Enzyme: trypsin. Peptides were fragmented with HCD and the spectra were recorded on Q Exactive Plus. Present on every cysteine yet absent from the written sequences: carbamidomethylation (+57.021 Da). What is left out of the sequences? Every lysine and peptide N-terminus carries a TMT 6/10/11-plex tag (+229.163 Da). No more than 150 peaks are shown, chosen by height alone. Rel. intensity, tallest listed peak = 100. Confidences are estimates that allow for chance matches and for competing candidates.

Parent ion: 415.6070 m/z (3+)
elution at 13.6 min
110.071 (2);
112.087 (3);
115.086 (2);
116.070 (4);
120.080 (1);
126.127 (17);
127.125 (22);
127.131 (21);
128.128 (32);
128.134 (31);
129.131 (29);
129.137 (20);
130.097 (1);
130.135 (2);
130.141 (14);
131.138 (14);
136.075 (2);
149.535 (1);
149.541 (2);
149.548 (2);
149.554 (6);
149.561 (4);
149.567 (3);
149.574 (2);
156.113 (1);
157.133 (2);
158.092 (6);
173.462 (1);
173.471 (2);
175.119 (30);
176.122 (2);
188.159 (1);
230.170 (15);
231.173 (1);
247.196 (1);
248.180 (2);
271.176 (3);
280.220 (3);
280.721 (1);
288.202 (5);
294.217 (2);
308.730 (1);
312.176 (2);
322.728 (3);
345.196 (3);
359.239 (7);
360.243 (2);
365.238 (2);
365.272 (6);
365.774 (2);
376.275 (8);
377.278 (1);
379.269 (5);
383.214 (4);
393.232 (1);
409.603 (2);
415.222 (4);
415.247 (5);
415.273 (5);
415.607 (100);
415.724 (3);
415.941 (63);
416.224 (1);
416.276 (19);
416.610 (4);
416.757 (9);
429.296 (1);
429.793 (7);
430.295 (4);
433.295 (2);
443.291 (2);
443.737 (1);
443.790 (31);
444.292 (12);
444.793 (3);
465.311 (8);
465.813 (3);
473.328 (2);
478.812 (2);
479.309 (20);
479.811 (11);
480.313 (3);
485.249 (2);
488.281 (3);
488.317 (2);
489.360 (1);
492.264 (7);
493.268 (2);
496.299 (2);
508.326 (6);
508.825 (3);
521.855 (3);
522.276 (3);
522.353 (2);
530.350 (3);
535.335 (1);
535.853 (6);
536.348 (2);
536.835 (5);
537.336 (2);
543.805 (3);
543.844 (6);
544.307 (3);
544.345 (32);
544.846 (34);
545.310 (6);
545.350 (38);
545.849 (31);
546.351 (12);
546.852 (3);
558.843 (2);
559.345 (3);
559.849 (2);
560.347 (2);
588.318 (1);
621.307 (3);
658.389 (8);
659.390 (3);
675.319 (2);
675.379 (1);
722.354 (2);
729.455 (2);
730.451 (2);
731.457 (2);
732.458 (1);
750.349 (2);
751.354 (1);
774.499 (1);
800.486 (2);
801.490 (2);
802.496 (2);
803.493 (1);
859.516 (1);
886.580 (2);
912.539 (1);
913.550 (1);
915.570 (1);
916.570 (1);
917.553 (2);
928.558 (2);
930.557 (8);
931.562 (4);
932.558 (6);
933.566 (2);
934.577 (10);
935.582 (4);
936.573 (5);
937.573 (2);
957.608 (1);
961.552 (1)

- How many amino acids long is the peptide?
  Number of residues: 7.

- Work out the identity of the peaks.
  112.087 imm. R-NH3, 126.127 tag reporter, 127.125 tag reporter, 127.131 tag reporter, 128.128 tag reporter, 128.134 tag reporter, 129.131 tag reporter, 129.137 tag reporter, 130.135 tag reporter, 130.141 tag reporter, 131.138 tag reporter, 158.092 y1-NH3, 175.119 y1, 176.122 y1 isotope, 230.170 whole tag, 231.173 whole tag isotope, 271.176 y2-NH3, 288.202 y2, 294.217 b1++, 322.728 b2++, 359.239 y3, 360.243 y3 isotope, 379.269 b3++, 409.603 precursor-H2O+++, 415.607 precursor+++, 415.941 precursor+++ isotope, 416.276 precursor+++ 2nd isotope, 416.610 precursor+++ 3rd isotope, 443.790 b4++, 444.292 b4++ isotope, 444.793 b4++ 2nd isotope, 479.309 b5++, 479.811 b5++ isotope, 480.313 b5++ 2nd isotope, 488.281 y4, 535.853 b6++, 658.389 y6, 659.390 y6 isotope, 886.580 b4, 957.608 b5

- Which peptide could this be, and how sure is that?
  KGIEALR (prob. 0.99)

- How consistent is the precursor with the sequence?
  The mass error is -2.1 ppm, as the calculated m/z is 415.6079.

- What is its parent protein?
  Putative exocyst complex component sec3 protein (CTHT_0043330, G0S8T7, Chaetomium thermophilum), residues 1338 to 1344.